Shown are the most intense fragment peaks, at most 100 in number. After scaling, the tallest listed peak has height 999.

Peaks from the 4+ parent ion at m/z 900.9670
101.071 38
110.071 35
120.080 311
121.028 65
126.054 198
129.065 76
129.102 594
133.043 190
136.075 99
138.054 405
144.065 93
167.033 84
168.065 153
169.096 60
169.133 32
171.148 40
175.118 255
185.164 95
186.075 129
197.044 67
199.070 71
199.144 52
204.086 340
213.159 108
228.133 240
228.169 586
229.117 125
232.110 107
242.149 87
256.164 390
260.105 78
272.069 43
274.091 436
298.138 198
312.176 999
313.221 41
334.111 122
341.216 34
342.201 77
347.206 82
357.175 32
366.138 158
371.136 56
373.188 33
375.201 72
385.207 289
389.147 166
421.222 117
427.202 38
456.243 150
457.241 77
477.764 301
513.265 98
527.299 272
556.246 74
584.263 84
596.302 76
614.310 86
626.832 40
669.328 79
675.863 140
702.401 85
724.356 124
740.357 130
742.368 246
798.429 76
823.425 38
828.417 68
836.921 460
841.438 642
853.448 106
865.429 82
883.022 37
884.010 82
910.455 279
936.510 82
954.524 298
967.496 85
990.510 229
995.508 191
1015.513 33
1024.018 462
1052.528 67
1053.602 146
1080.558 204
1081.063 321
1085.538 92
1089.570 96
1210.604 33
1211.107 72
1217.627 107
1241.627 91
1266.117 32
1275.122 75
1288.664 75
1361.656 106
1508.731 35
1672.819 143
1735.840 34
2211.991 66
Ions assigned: 101.071: immonium Q, 110.071: immonium H, 120.080: immonium F, 129.065: internal-AG, 129.102: a1, 133.043: immonium C(cam), 169.096: internal-PA, 175.118: y1, 185.164: internal-VL-CO, 213.159: internal-VL, 228.133: internal-QV, 228.169: a2, 229.117: internal-VE, 232.110: internal-C(cam)V-CO, 256.164: b2, 260.105: internal-C(cam)V, 312.176: y2, 341.216: internal-QVL, 342.201: internal-LVE, 357.175: internal-VEAG, 371.136: internal-VEC(cam)-H2O, 373.188: internal-C(cam)VL, 375.201: internal-GGLF, 385.207: b3, 389.147: internal-VEC(cam), 427.202: y3, 456.243: b4, 513.265: b5, 556.246: y4, 584.263: internal-PASEAQ, 596.302: b6-H2O, 614.310: b6, 669.328: y5, 724.356: b7-H2O, 740.357: y6, 742.368: b7, 823.425: b8-H2O, 836.921: y15²⁺, 841.438: b8, 853.448: y7, 910.455: y16²⁺, 936.510: b9-H2O, 954.524: b9, 990.510: y8, 995.508: y18²⁺, 1015.513: y19-NH3²⁺, 1024.018: y19²⁺, 1080.558: y20²⁺, 1081.063: y20²⁺ isotope, 1089.570: y9, 1217.627: y10, 1266.117: y23-NH3²⁺, 1288.664: y11, 1672.819: y15
Candidate peptides:
1. (cam)-VVEAGTQVLVEC(cam)VLGGLFPASEAQVHLALEDHR, 0.65
Observed mass: 3599.839 Da

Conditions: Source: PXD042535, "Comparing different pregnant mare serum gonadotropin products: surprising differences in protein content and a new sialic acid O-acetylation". The specimen is from Equus caballus. Experimental condition: material: pregnant mare serum gonadotropin product; product: company A. Proteolytic enzyme: trypsin. Acquisition instrument: Q Exactive.